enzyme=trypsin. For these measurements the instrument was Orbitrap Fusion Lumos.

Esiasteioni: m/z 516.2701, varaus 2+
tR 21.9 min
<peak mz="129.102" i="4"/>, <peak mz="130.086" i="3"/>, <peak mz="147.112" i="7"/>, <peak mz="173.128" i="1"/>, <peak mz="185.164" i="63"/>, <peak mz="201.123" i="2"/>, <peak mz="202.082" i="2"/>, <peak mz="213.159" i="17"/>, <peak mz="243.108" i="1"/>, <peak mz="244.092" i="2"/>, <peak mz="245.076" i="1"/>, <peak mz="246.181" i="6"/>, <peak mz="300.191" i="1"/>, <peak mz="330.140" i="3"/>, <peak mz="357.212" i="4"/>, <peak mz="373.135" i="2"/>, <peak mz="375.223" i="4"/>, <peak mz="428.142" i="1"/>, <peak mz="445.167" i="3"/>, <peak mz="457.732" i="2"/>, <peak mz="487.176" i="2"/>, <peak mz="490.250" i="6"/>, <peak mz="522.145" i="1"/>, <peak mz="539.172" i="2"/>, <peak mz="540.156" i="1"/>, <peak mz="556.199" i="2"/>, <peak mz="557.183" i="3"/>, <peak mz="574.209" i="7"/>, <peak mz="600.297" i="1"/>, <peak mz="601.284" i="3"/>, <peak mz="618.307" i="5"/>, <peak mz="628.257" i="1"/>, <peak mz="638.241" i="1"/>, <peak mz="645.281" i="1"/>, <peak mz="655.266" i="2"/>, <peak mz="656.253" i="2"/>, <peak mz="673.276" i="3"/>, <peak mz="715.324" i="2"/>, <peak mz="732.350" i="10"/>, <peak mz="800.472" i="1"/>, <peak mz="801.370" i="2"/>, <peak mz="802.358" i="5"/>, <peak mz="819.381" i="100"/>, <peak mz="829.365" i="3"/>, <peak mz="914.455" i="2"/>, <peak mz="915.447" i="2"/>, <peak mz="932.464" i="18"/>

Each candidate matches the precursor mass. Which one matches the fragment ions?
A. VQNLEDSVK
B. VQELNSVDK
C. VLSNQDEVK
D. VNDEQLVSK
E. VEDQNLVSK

C, VLSNQDEVK.

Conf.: 99%
Fragment assignments:
129.102 y1-H2O
130.086 y1-NH3
147.112 y1
173.128 internal LS-CO
185.164 a2
201.123 internal LS
202.082 internal SN
213.159 b2
243.108 internal NQ
244.092 internal QD
245.076 internal DE
246.181 y2
300.191 b3
330.140 internal SNQ
357.212 y3-H2O
373.135 internal QDE
375.223 y3
445.167 internal SNQD
457.732 y8-H2O^2+
487.176 internal NQDE
490.250 y4
600.297 y5-H2O
601.284 y5-NH3
618.307 y5
715.324 y6-NH3
732.350 y6
801.370 y7-H2O
802.358 y7-NH3
819.381 y7
914.455 y8-H2O
915.447 y8-NH3
932.464 y8